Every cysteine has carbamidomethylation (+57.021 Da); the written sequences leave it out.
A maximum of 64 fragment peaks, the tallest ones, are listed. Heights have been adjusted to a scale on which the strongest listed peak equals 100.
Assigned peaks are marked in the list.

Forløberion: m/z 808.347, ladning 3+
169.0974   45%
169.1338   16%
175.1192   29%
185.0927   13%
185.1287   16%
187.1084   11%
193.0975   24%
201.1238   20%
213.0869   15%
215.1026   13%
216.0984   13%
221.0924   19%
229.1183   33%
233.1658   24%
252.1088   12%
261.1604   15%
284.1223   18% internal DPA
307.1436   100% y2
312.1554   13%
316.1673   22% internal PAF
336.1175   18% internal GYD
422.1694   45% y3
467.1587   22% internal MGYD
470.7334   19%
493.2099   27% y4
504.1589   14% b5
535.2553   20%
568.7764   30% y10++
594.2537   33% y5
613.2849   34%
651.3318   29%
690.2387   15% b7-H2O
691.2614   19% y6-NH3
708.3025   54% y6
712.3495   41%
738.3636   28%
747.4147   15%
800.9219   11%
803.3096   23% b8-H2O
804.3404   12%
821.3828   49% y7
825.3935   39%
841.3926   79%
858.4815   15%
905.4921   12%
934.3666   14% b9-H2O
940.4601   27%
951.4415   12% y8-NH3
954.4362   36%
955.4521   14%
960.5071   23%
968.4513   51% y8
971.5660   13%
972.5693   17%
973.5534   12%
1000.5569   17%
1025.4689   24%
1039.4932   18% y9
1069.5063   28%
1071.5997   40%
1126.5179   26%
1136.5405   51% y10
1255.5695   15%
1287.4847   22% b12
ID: TGDDDFGLMGYDPAFLNTAN[Deamidated]CK
Confidence: fairly confident, 90%
Calculated monoisotopic mass: 2422.0093 Da; Matched intensity: 40%; Taxon: Myxococcus xanthus

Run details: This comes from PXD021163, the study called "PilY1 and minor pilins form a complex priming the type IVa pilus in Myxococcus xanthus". The sample material stems from Myxococcus xanthus DK 1622. Sample conditions: strain: DK1622 derivative. Protease used: trypsin. What were the spectra measured on? Q Exactive.